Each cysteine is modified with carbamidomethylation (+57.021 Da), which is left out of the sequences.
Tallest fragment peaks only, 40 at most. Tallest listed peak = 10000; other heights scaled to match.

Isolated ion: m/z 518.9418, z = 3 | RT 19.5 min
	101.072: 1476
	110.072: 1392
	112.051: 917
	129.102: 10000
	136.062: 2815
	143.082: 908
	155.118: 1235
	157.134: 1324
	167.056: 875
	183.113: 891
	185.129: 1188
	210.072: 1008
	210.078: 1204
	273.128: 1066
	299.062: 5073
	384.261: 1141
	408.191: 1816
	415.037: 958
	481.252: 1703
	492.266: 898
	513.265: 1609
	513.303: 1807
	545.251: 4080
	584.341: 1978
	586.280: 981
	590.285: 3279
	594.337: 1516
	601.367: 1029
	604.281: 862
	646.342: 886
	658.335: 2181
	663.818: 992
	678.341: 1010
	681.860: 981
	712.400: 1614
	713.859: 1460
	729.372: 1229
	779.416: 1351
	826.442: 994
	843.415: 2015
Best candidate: KAALEAQNALHNM[Oxidation]K [firm, 99%]
Mods: oxidation on M13; Elemental formula: C65H111N21O21S; Calculated monoisotopic mass: 1553.7984 Da; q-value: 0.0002; From protein: CUGBP Elav-like family member 1 (Celf1, P28659); Protein positions: 70-83; Species: Mus musculus; Measured neutral mass: 1553.804 Da; Order taken from the database: A3-L4, N12-K14
Ions assigned: 408.191 is y3, 545.251 is y4, 273.128 is y4 2+, 658.335 is y5, 729.372 is y6, 843.415 is y7, 586.280 is y10 2+, 678.341 is y12 2+, 713.859 is y13 2+, 384.261 is b4, 513.303 is b5, 584.341 is b6, 712.400 is b7, 826.442 is b8, 129.102 is y1-H2O, 481.252 is y4-CH4SO, 594.337 is y5-CH4SO, 779.416 is y7-CH4SO, 646.342 is y12-CH4SO 2+, 681.860 is y13-CH4SO 2+, 183.113 is b2-NH3, 513.265 is parent-NH3 3+, 101.072 is imm(Q), 110.072 is imm(H)

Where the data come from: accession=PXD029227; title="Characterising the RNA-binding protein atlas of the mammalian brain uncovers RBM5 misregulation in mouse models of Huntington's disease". Species sampled: Mus musculus. Sample conditions: material: brain hemisphere dissociated cells; genotype: wild type (R6/2 littermate); treatment: UV cross-linked (254 nm); extract: oligo(dT) pull-down of RNA-bound peptides; method: Q Exactive HF, C18 nanoLC, DDA. The proteins were cleaved with trypsin. For these spectra the fragmentation method was HCD.